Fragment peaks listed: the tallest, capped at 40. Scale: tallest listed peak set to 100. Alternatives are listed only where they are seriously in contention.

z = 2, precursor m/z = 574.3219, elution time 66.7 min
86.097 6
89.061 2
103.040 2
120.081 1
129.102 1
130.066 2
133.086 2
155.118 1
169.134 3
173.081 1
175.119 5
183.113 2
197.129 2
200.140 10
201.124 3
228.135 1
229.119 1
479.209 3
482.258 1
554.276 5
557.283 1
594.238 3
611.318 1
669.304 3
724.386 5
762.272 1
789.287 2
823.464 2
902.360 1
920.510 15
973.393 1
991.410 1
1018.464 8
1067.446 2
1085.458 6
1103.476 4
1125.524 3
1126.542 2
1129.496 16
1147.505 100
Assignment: NIPVLETAYK [fairly high]
Formula: C53H86N12O16; Backbone bonds with an ion: 4 of 9; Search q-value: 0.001; Residues whose order the peaks leave open: N1-I2, L5-E6, T7-K10
Explained peaks: y8+ = 920.510, a2+ = 200.140, immonium L/I = 86.097, y6+ = 724.386, y7+ = 823.464, b2+ = 228.135, y1-H2O+ = 129.102, y4+ = 482.258

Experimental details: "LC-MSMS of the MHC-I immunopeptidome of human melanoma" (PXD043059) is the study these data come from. Sample source (organism): Homo sapiens. Conditions of this sample: extract: MHC class I immunoprecipitated peptides. Note that the peptides were measured with no protease digestion. The mass spectrometer was orbitrap.